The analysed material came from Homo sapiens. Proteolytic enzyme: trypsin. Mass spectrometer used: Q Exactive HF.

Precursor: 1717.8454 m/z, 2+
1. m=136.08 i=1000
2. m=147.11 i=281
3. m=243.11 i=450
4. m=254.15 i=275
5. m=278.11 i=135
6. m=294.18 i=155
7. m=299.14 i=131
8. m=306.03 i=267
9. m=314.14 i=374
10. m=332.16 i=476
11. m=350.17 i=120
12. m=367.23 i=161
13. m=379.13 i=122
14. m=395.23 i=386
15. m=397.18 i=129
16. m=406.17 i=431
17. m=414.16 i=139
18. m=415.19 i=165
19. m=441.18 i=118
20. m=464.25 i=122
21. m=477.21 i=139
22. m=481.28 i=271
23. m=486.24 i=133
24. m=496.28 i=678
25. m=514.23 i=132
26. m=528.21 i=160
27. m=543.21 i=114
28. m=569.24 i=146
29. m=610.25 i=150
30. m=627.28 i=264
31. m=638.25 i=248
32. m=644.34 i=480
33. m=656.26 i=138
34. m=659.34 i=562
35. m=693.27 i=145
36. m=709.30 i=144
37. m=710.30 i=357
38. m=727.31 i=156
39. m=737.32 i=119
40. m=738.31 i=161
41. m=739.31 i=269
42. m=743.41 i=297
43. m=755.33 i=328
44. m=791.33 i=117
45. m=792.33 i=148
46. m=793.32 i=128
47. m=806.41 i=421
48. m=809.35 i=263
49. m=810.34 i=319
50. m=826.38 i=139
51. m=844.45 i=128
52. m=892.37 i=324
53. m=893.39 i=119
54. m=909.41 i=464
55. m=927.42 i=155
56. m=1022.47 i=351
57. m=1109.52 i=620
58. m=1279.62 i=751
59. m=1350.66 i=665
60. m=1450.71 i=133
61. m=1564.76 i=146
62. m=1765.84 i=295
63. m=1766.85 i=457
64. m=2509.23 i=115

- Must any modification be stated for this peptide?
  No reportable modification.

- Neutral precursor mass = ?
  The expression (m/z − 1.00728) × 2 evaluates to 3433.676 Da.

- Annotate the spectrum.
  147.11 y_1+ | 294.18 y_2+ | 395.23 y_3+ | 496.28 y_4+ | 659.34 y_5+ | 806.41 y_6+ | 1022.47 y_8+ | 1109.52 y_9+ | 1279.62 y_11+ | 1350.66 y_12+ | 1765.84 y_16+ | 350.17 b_3+ | 627.28 b_5+ | 755.33 b_6+ | 826.38 b_7+ | 927.42 b_8+ | 332.16 b_3-H2O+ | 610.25 b_5-NH3+ | 737.32 b_6-H2O+ | 738.31 b_6-NH3+ | 809.35 b_7-NH3+ | 909.41 b_8-H2O+ | 243.11 internal NQ | 254.15 internal PGV | 278.11 internal YN | 314.14 internal NQA | 367.23 internal PGVL | 406.17 internal YNQ | 414.16 internal SYY | 415.19 internal NQAT | 441.18 internal YYN | 477.21 internal YNQA | 481.28 internal PGVLN | 528.21 internal SYYN | 569.24 internal YYNQ | 644.34 internal PGVLNY | 136.08 imm(Y)

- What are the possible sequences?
  * VSYYNQATPGVLNYVTTNVAGLSSEFYTTFK (prob. 0.99)

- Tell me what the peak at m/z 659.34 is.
  Ion: y_5+. m/z: 659.34. Corresponds to the last 5 residues (YTTFK), charge 1+.

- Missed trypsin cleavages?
  The peptide contains none.

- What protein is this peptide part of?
  Isoform 2 of Acyl-coenzyme A thioesterase 11 (ACOT11, Q8WXI4-2), residues 544 to 574.